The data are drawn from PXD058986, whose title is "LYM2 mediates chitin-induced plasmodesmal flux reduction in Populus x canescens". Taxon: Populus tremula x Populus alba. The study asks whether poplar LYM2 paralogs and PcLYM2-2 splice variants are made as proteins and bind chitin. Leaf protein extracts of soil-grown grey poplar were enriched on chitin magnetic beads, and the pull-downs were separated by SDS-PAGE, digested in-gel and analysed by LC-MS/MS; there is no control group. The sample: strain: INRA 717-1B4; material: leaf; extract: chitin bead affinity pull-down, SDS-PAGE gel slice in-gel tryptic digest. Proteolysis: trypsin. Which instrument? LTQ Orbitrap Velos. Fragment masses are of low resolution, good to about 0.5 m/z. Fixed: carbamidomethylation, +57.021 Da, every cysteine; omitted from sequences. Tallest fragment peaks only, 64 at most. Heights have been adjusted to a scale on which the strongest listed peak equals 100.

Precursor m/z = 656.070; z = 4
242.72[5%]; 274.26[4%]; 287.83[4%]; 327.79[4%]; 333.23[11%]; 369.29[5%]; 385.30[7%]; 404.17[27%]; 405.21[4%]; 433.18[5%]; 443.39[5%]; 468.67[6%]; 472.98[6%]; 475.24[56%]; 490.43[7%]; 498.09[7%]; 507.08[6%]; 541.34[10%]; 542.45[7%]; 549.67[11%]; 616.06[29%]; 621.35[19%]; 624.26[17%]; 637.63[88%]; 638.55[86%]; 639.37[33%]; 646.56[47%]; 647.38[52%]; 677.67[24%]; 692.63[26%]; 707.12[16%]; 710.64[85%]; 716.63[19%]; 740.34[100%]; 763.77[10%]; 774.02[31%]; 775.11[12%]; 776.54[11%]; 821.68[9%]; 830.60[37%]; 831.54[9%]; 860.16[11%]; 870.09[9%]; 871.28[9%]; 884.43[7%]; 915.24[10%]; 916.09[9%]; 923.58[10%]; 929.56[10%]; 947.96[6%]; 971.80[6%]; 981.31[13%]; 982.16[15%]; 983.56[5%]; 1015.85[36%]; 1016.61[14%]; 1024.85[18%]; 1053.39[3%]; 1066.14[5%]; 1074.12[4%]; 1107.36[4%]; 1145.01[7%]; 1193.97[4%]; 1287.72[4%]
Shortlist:
#1 DHSSIDTTRQELYLWDSVAASAR, secure
Observed mass: 2620.251 Da | Stretches of unproven order: D1-L12, S21-R23
Peak labels: 287.83: y6(2+); 333.23: y3; 404.17: y4; 405.21: y4 iso1; 475.24: y5; 616.06: b15(3+); 692.63: b12(2+); 716.63: b18(3+); 740.34: b19(3+); 763.77: b20(3+); 774.02: b13(2+); 776.54: y8; 821.68: b14-H2O(2+); 830.60: b14(2+); 923.58: b15(2+); 981.31: b16(2+); 1024.85: b17(2+); 1074.12: b18(2+); 1145.01: b20(2+)